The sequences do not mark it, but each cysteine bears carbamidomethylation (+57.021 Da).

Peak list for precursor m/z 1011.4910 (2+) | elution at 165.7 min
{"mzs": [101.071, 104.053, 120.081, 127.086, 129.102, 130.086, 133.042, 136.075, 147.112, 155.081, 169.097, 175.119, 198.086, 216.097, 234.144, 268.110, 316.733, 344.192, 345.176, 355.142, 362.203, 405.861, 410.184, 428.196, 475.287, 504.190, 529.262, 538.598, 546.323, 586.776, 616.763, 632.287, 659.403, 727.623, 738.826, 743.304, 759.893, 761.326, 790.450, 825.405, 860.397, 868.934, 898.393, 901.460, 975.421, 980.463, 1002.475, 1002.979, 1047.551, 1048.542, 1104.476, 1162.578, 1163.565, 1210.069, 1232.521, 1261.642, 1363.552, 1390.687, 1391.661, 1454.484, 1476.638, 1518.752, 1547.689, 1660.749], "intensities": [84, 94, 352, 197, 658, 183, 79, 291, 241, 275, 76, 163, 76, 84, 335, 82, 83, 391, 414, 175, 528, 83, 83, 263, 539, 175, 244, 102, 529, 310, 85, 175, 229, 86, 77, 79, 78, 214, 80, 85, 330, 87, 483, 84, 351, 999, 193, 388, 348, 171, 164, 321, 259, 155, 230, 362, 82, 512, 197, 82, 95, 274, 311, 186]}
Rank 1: GPMSMKEVDEQMLAIQSK (prob. 0.99)
Mods: none
Calculated mass: 2020.9632 Da
Protein: Tubulin beta-6 chain (TUBB6, Q9BUF5)
Protein positions: 319-336
Order taken from the database: G1-P2
Peak identities:
immonium Q: 101.071
immonium M: 104.053
a2: 127.086
y1-H2O: 129.102
y1-NH3: 130.086
y1: 147.112
b2: 155.081
int(QS-H2O): 198.086
int(QS): 216.097
y2: 234.144
b3-H2O: 268.110
y3-H2O: 344.192
y3-NH3: 345.176
b4-H2O: 355.142
y3: 362.203
y4: 475.287
b5: 504.190
y5: 546.323
b11++: 616.763
b6: 632.287
y6: 659.403
b13++: 738.826
y13++: 759.893
b7: 761.326
y7: 790.450
y14++: 825.405
b8: 860.397
y15++: 868.934
b9: 975.421
prec-H2O++: 1002.475
prec-NH3++: 1002.979
y9: 1047.551
b10: 1104.476
y10: 1162.578
b11: 1232.521
y11: 1261.642
b12: 1363.552
y12: 1390.687
b13: 1476.638
b14: 1547.689
b15: 1660.749

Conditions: Source species: Homo sapiens. Recorded for this sample: material: cell line; strain: OVCA433. Proteins were cut into peptides with trypsin. How were the ions fragmented? By HCD.